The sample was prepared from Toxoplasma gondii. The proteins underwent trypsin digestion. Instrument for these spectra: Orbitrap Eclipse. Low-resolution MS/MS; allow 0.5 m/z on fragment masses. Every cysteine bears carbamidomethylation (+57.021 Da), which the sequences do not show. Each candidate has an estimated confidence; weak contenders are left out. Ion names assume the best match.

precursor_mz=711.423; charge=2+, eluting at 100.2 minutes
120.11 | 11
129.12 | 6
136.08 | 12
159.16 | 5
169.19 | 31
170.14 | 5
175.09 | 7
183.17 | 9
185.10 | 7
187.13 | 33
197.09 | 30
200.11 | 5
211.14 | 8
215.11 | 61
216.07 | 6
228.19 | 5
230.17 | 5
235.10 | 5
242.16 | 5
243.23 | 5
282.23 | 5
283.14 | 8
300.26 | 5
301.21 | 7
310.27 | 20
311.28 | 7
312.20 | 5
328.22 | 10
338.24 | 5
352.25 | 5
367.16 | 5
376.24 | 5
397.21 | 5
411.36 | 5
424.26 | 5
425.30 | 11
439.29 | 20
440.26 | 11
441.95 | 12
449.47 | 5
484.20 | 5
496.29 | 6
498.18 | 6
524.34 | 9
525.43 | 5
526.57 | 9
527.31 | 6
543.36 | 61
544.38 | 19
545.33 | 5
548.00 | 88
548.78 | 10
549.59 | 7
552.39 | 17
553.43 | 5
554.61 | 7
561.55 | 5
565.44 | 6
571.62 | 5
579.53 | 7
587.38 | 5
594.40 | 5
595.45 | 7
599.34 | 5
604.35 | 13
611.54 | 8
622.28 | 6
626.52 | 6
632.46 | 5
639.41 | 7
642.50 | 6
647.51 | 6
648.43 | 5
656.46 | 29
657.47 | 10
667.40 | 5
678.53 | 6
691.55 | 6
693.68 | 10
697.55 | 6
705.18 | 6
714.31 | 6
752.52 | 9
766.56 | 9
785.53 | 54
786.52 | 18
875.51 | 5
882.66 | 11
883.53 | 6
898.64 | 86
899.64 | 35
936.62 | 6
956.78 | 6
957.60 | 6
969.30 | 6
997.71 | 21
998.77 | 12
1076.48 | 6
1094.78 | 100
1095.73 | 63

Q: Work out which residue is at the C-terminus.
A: That is arginine (R).

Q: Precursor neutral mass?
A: (m/z − 1.00728) × 2 = 1420.831 Da.

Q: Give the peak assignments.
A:
175.09 y1
187.13 a2
197.09 b2-18
215.11 b2
300.26 a3
310.27 b3-18
328.22 b3
397.21 a4
425.30 b4
496.29 a5
524.34 b5
543.36 y5
544.38 y5 M+1
548.00 y10(2+)
604.35 y11(2+)
639.41 y6-17
656.46 y6
657.47 y6 M+1
766.56 b7
785.53 y7
786.52 y7 M+1
898.64 y8
899.64 y8 M+1
997.71 y9
998.77 y9 M+1
1094.78 y10
1095.73 y10 M+1

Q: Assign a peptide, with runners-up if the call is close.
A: DVLPVLELPALSR, confident, 99%

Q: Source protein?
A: MutS domain protein (MSH1, S8FZK4), residues 1998 to 2010.